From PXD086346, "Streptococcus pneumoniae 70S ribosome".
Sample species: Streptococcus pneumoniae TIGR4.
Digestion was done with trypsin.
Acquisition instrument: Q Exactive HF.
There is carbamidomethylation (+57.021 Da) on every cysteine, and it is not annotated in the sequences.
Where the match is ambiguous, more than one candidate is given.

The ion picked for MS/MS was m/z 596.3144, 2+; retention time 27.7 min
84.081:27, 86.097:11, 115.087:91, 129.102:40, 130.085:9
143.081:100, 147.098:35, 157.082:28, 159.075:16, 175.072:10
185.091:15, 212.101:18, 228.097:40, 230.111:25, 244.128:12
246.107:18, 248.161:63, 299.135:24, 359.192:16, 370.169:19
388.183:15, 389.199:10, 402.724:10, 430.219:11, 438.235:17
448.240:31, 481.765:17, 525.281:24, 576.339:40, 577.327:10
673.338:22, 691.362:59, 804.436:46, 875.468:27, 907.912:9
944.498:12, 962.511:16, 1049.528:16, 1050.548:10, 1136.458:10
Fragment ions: 248.161 is y_2 | 448.240 is y_4 | 576.339 is y_5 | 691.362 is y_6 | 804.436 is y_7 | 402.724 is y_7(2+) | 875.468 is y_8 | 962.511 is y_9 | 481.765 is y_9(2+) | 1049.528 is y_10 | 525.281 is y_10(2+) | 143.081 is b_2 | 230.111 is b_3 | 388.183 is b_5 | 129.102 is y_1-H2O | 130.085 is y_1-NH3 | 359.192 is y_3-H2O | 673.338 is y_6-H2O | 944.498 is y_9-H2O | 212.101 is b_3-H2O | 299.135 is b_4-H2O | 370.169 is b_5-H2O | 115.087 is a_2 | 159.075 is internal AS | 175.072 is internal SS | 228.097 is internal ASS-H2O | 244.128 is internal DK | 246.107 is internal ASS | 84.081 is imm. K-NH3 | 86.097 is imm. L/I
Proposed peptides:
1. AASSAIDKAETK | 99%
Modified residues: none
Chemical formula: C49H86N14O20
Mass error: -0.0 ppm
Explained intensity: 85%
Backbone bonds with an ion: 8 of 11
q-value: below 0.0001
Neutral mass: 1190.614 Da